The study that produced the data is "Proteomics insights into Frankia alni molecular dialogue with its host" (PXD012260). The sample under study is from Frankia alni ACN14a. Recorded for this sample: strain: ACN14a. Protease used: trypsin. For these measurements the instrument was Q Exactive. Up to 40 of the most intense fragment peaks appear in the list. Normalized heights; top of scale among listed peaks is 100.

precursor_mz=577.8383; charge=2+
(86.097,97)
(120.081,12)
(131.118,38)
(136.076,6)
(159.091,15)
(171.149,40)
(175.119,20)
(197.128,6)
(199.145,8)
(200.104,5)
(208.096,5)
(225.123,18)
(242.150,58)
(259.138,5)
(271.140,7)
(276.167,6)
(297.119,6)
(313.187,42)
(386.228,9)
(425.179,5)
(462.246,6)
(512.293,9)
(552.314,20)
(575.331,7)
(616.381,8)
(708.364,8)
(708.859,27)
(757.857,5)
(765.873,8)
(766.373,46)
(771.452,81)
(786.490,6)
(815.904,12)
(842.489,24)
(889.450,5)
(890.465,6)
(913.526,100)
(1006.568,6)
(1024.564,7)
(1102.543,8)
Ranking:
- IQAAPVLWTR, probability 99%
Modified residues: none; Elemental formula: C54H87N15O13; Theoretical neutral mass: 1153.6608 Da; Share of listed intensity explained: 65%; Protein's organism: Frankia alni; Measured neutral mass: 1153.662 Da; Residues the ladder does not order: I1-Q2, P5-V6
Fragment ions:
86.097,imm(L/I)
159.091,imm(W)
175.119,y1
197.128,int PV
200.104,int QA
225.123,b2-NH3
242.150,b2
259.138,y2-NH3
271.140,int QAA
276.167,y2
313.187,b3
386.228,y6++
462.246,y3
512.293,y9-H2O++
575.331,y4
771.452,y6
842.489,y7
913.526,y8
1024.564,y9-NH3